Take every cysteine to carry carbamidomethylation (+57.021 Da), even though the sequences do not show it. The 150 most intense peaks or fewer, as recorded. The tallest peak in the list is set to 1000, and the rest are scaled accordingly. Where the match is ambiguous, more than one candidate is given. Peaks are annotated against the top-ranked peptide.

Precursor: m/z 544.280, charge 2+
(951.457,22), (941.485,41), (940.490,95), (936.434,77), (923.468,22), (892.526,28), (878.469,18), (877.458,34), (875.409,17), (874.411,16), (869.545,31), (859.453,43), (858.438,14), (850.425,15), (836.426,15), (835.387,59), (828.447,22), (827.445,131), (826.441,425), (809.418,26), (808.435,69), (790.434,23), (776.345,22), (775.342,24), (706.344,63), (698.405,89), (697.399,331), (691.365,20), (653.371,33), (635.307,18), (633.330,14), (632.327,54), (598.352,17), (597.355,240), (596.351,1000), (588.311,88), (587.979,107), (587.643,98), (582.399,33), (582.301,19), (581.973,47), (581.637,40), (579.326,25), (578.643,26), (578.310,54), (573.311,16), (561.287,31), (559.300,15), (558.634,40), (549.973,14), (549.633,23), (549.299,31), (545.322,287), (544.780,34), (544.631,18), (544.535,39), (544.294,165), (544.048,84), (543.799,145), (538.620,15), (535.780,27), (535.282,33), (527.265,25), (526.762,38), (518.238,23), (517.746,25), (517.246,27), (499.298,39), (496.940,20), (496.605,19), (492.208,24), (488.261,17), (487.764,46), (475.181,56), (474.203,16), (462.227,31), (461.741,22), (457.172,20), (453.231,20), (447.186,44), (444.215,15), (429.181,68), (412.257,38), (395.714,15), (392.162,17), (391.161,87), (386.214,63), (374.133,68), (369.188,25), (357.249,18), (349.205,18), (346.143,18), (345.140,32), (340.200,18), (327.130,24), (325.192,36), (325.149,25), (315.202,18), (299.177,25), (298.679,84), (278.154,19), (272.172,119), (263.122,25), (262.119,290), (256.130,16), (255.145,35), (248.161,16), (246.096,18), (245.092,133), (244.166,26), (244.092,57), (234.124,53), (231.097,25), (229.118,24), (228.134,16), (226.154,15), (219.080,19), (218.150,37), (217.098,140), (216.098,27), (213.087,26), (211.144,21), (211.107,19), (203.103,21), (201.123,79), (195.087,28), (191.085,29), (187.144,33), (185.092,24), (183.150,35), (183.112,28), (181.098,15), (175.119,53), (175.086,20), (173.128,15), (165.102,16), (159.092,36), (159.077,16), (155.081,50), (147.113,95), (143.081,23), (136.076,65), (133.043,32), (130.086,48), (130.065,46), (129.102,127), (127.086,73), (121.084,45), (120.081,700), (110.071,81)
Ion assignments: y1 175.12; y2 272.17; y3 386.21; y4 499.30; y5 596.35; y5++ 298.68; y6 697.40; y6++ 349.21; y7 826.44; y8 940.49; b2 262.12; b3 391.16; b4 492.21; y2-NH3 255.15; y3-NH3 369.19; y5-NH3 579.33; y6-H2O++ 340.20; y7-H2O 808.44; y7-NH3 809.42; y8-H2O++ 461.74; b2-NH3 245.09; b3-NH3 374.13; b4-H2O 474.20; b4-NH3 475.18; a2 234.12; internal-PI-CO 183.15; internal-ET-CO 203.10; internal-PI 211.14; internal-ET-H2O 213.09; internal-NE-CO 216.10; internal-IN 228.13; internal-ET 231.10; internal-NE 244.09; internal-NET-H2O 327.13; internal-NET 345.14; immonium F 120.08; immonium F M+1 121.08; b2-NH3 M+1 246.10; b2 M+1 263.12; y5++ M+1 299.18; b3 M+1 392.16; y5 M+1 597.36; y6 M+1 698.41; y7 M+1 827.45; y7 M+2 828.45; y8 M+1 941.49
Peptide: FNETPINPR
Certainty: 99%
Runners-up: none in contention
Elemental formula: C48H74N14O15
Theoretical neutral mass: 1086.5458 Da
Backbone bonds with an ion: 8 of 8
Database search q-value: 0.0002
Peptide ends: one end was not made by the enzyme

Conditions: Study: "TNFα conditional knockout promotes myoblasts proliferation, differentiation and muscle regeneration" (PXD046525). Derived from Mus musculus. Sample details: material: primary myoblasts; genotype: floxed control (Tnf flox); time: 2 days differentiation; extract: cytoplasmic protein fraction. The peptides come from proteins digested with trypsin. Data were collected with HCD fragmentation on Orbitrap Exploris 480.